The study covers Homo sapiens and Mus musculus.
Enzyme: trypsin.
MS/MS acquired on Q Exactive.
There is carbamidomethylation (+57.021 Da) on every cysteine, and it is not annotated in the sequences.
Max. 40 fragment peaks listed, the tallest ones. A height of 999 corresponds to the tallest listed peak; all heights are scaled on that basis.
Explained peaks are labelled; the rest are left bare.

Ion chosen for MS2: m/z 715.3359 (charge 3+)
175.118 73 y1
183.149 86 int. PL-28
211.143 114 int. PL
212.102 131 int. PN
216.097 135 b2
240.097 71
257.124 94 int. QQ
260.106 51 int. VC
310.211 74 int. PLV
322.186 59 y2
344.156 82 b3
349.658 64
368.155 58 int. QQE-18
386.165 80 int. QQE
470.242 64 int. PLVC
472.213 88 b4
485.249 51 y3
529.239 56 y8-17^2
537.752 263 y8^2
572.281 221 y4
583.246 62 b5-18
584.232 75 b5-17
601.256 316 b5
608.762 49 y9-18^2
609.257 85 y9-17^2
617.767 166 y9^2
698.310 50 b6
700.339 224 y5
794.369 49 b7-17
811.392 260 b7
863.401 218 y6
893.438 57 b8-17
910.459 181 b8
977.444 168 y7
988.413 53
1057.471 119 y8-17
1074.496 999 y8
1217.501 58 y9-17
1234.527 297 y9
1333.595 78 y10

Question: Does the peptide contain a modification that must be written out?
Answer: None to report.

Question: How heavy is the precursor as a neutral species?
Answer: 2142.986 Da. Working: subtract the proton mass 1.00728 from the m/z, then multiply by 3.

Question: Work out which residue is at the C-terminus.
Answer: Residue: arginine (R).

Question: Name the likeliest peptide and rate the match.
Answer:
1. SQQQEPLVCPNYQSYFR, probability 99%

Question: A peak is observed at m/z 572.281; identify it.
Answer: Identity of m/z 572.281: y4 - the last 4 residues (SYFR), charge 1+.

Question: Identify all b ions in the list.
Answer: b2, b3, b4, b5, b6, b7 and b8.

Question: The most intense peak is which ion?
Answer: Ion y8 is the peak at m/z 1074.496: the last 8 residues (PNYQSYFR), charge 1+.

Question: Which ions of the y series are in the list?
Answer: y1, y2, y3, y4, y5, y6, y7, y8, y9 and y10.